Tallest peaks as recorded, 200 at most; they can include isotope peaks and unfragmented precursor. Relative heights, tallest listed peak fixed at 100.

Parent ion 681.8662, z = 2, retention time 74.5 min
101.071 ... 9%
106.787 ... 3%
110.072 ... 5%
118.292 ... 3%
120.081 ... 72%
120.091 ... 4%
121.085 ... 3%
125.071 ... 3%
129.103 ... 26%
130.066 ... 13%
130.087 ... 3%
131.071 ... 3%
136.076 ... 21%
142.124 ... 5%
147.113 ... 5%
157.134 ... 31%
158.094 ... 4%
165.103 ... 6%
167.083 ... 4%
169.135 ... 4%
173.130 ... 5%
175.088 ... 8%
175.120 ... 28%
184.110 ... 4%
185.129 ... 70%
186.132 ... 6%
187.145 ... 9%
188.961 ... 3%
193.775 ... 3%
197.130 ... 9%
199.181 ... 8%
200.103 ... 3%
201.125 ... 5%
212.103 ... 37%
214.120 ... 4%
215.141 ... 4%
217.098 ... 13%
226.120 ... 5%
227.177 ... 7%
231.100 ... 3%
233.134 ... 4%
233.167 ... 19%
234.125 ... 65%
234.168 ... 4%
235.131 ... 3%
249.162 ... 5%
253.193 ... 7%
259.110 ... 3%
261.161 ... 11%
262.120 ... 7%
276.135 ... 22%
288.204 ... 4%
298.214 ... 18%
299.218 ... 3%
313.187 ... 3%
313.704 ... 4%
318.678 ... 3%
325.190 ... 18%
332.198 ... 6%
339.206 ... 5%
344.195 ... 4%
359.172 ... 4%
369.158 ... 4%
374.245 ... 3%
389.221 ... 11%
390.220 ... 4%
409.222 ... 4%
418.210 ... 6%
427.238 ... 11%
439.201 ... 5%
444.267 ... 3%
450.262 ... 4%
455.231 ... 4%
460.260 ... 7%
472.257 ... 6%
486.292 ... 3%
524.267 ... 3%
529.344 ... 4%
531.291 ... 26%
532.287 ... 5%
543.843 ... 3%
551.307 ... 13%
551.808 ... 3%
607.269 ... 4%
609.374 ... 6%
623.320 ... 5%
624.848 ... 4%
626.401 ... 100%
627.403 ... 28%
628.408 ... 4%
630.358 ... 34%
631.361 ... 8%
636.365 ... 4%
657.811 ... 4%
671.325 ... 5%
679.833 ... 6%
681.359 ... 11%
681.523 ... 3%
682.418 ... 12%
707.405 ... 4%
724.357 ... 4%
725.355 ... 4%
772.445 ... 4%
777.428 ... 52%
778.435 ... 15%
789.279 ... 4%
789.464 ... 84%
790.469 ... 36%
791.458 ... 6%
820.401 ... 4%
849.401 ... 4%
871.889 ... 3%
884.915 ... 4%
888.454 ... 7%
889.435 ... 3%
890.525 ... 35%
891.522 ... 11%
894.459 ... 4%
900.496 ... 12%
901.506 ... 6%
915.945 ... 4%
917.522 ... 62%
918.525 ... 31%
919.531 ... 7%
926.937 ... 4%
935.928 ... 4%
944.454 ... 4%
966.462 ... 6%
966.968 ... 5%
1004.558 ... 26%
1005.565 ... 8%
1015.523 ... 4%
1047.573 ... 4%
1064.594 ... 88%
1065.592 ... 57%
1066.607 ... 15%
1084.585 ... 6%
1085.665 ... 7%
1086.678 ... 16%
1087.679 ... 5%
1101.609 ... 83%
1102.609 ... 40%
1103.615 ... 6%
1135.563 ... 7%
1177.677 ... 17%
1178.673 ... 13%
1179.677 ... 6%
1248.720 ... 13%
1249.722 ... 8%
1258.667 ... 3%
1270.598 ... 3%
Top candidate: NFPNLFVLNER
Probability correct: 0.99
Formula: C63H95N17O17; Precursor error: +6.4 ppm; Intensity explained: 31%; Cleavages seen: 9 of 10; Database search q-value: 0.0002; Protein's organism: Saccharomyces cerevisiae; Observed mass: 1361.718 Da
Ion assignments:
y1 +R: 175.120
y3 +NE: 418.210
y4 +L: 531.291
y5 +V: 630.358
y6 +F: 777.428
y6^2: 389.221
y7 +L: 890.525
y8 +N: 1004.558
y9 +P: 1101.609
y9^2: 551.307
y10^2 +F: 624.848
b2 +NF: 262.120
b3 +P: 359.172
y1-17: 158.094
y9-17: 1084.585
a2: 234.125
internal PNL: 325.190
internal FPNL: 472.257
Imm-F: 120.081
Imm-F M+1: 121.085
a2 M+1: 235.131
y9^2 M+1: 551.808
y5 M+1: 631.361
y6 M+1: 778.435
y7 M+1: 891.522
y8 M+1: 1005.565
y9 M+1: 1102.609
y9 M+2: 1103.615
Likely interfering peptide: IAIFQYPQLLR/2 at m/z 681.40, with b2 185.129, y2 288.204, b3 298.214, y5 626.401, y6 789.464, y7 917.522, y8 1064.594, y9 1177.677, y10 1248.720

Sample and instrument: Organism of origin: Saccharomyces cerevisiae. Recorded for this sample: material: mitochondria; genotype: fmp40 deletion; method: Orbitrap Exploris 480, DDA positive mode. The digest was prepared with trypsin. Dissociation method: HCD.